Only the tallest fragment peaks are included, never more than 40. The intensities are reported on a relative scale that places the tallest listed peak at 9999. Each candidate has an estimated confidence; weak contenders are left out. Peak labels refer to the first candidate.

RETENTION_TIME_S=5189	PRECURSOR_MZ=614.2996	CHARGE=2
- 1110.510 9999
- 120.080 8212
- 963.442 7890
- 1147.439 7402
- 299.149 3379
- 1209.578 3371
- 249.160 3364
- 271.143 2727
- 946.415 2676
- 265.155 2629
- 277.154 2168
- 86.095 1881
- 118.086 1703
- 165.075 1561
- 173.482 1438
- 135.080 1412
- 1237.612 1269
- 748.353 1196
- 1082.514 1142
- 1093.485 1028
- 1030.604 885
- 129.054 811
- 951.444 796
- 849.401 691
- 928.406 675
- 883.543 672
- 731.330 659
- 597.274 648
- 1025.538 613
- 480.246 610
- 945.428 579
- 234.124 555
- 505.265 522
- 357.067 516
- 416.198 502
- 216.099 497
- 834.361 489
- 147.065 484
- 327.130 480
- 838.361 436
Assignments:
118.09,y1+ +V
265.16,y2+ +F
480.25,y4+ +TN
838.36,y7+ +DNE
951.44,y8+ +L
277.15,b2+ +YI
505.27,b4+ +LD
748.35,b6+ +NE
849.40,b7+ +T
963.44,b8+ +N
1110.51,b9+ +F
731.33,b6-NH3+
945.43,b8-H2O+
946.42,b8-NH3+
1093.49,b9-NH3+
249.16,a2+
1082.51,a9+
216.10,TN internal
86.10,immonium L/I
120.08,immonium F
Proposed peptides: {"YILDNETNFV": "99%"}
Modifications: none
Theoretical neutral mass: 1226.5819 Da
Mass error: +2.2 ppm
Matched intensity: 62%
Bonds covered: 7 of 9
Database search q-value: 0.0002
Observed mass: 1226.585 Da
Order not shown by the fragments: Y1-I2, N5-E6

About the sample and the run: Source species: Homo sapiens. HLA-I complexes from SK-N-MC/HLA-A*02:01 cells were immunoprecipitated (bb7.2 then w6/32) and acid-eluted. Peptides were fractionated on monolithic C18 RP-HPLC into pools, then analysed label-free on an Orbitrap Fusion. Sample conditions: run type: fraction series; strain: SK-N-MC expressing HLA-A*02:01; material: cells; health: Ewing sarcoma; treatment: untreated; extract: HLA class I peptides (bb7.2 immunoprecipitation); fraction: 4. Take into account that no protease digestion was applied to these peptides. The instrument was Orbitrap Fusion.